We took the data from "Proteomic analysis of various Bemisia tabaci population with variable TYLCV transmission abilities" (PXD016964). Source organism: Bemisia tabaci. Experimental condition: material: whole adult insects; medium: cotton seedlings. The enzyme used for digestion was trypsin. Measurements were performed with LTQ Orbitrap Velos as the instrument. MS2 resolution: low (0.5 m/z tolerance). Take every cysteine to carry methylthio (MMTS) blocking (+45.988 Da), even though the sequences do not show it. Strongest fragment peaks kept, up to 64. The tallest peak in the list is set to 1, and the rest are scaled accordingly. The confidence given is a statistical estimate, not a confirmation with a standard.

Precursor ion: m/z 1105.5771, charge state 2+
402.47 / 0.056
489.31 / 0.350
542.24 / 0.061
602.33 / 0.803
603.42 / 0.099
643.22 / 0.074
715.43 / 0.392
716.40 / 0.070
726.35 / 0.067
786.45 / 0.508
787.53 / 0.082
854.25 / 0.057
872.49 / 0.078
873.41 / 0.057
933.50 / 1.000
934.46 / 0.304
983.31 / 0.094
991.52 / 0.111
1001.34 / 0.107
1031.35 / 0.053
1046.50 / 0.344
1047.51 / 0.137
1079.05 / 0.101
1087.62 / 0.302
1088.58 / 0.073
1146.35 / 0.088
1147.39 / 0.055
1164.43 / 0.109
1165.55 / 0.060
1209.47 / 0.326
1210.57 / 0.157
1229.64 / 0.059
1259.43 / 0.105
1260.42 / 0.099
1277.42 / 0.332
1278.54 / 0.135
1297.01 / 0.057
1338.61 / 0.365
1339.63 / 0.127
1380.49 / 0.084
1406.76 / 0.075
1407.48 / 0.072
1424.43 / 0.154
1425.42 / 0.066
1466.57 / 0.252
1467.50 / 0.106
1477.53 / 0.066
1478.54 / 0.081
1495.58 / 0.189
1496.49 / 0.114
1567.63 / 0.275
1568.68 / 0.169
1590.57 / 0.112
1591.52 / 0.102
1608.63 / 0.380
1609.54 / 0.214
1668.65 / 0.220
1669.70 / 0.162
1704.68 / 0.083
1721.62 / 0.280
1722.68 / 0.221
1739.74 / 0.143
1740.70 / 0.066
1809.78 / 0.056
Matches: {"DLGGQATTQEYIFAIISNLR": "confident"}
Elemental formula: C98H156N26O32 | Monoisotopic mass: 2209.1379 Da | Explained intensity: 90% | Bonds covered: 13 of 19 | Protein: Isocitrate dehydrogenase [NAD] subunit, mitochondrial (BEMITA_LOCUS2042, A0A9P0A3A9) | Position in protein: 361-380 | Protein's organism: Bemisia tabaci | Observed mass: 2209.140 Da | Residues the ladder does not order: D1-L2, G3-Q5, S17-R20
Marked peaks:
489.31  y4
602.33  y5
715.43  y6
786.45  y7
933.50  y8
1046.50  y9
1209.47  y10
1338.61  y11
1466.57  y12
1567.63  y13
1668.65  y14
1739.74  y15
991.52  y18++
542.24  b6
643.22  b7
872.49  b9
1001.34  b10
1164.43  b11
1277.42  b12
1424.43  b13
1495.58  b14
1608.63  b15
1721.62  b16
726.35  b8-H2O
854.25  b9-H2O
983.31  b10-H2O
1146.35  b11-H2O
1259.43  b12-H2O
1407.48  b13-NH3
1477.53  b14-H2O
1478.54  b14-NH3
1590.57  b15-H2O
1704.68  b16-NH3
603.42  y5 M+1
716.40  y6 M+1
787.53  y7 M+1
934.46  y8 M+1
1047.51  y9 M+1
1165.55  b11 M+1
1210.57  y10 M+1
1278.54  b12 M+1
1339.63  y11 M+1
1425.42  b13 M+1
1467.50  y12 M+1
1496.49  b14 M+1
1568.68  y13 M+1
1591.52  b15-H2O M+1
1609.54  b15 M+1
1669.70  y14 M+1
1722.68  b16 M+1
1740.70  y15 M+1